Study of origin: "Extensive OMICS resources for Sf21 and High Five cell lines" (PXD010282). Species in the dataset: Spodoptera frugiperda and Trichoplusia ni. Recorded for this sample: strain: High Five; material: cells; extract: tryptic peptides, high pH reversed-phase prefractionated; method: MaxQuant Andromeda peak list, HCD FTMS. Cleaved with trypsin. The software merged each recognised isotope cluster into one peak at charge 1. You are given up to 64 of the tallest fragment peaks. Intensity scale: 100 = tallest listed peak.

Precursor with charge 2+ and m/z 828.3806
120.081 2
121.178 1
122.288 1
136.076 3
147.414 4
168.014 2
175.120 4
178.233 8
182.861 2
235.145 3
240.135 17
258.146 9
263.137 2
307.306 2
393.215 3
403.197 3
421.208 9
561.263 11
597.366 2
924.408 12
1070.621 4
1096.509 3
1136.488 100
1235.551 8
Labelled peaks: 120.081 is F immonium | 136.076 is Y immonium | 175.120 is y1 | 235.145 is int VY-28 | 240.135 is b3-18 | 258.146 is b3 | 263.137 is int VY | 393.215 is a4 | 403.197 is b4-18 | 421.208 is b4 | 561.263 is y5 | 924.408 is y8 | 1136.488 is y10 | 1235.551 is y11
Call: GTVYVPDFTDGDVDR (0.90)
Calculated monoisotopic mass: 1654.7475 Da | Precursor error: -0.5 ppm | Share of listed intensity explained: 86% | Bond coverage: 6 of 14 | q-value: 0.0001 | Precursor neutral mass: 1654.747 Da | Order not shown by the fragments: G1-V3, P6-D7, F8-D10, G11-D14